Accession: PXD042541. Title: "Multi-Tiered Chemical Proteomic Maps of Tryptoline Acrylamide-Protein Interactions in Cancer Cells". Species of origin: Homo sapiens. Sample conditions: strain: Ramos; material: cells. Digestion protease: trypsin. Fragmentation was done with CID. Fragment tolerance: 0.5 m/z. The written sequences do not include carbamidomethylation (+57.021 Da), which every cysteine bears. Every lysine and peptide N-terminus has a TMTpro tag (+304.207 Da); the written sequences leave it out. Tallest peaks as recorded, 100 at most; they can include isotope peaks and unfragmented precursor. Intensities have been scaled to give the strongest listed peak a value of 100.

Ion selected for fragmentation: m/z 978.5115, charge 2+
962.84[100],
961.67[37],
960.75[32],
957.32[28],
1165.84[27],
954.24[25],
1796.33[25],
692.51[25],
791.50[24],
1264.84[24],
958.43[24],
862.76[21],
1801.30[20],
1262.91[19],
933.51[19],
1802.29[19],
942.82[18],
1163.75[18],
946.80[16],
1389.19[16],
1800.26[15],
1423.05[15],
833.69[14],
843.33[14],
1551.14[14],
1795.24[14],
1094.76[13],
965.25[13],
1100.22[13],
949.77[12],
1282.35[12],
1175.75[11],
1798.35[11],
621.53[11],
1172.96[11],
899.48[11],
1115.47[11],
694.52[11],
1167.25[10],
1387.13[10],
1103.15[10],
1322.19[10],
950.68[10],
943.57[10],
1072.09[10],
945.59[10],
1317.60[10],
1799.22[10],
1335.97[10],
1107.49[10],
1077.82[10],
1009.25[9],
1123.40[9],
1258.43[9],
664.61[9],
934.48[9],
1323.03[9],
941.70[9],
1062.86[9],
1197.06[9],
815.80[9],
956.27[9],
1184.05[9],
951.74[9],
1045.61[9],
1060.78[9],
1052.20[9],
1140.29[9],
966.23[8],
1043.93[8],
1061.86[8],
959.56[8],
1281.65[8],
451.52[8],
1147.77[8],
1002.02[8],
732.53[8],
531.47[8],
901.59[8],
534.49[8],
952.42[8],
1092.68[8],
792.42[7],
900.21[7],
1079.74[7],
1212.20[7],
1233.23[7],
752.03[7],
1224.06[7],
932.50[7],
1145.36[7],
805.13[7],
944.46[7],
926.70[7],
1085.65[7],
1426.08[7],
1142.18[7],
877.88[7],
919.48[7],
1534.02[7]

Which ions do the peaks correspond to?
- 531.47: y(4)
- 694.52: y(5) +Y
- 1094.76: y(8) +DWV
- 1165.84: y(9) +A
- 1264.84: y(10) +V
- 1335.97: y(11) +A
- 1423.05: y(12) +S
- 1551.14: y(13) +Q
- 534.49: b(2) +TQ
- 621.53: b(3) +S
- 692.51: b(4) +A
- 791.50: b(5) +V
- 862.76: b(6) +A
- 1163.75: b(8) +DW
- 1262.91: b(9) +V
- 1426.08: b(10) +Y
- 961.67: y(7)-H2O
- 1147.77: y(9)-H2O
- 1534.02: y(13)-NH3
- 960.75: b(7)-NH3
- 664.61: a(4)
- 792.42: b(5) isotope

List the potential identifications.
TQSAVADWVYNELR [0.99]

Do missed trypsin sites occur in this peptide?
Missed cleavages: none.

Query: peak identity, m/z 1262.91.
The peak at m/z 1262.91 comes from b(9), that is, the first 9 residues (TQSAVADWV), charge 1+.

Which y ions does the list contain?
y4, y5, y8, y9, y10, y11, y12 and y13.

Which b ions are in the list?
b2, b3, b4, b5, b6, b8, b9 and b10.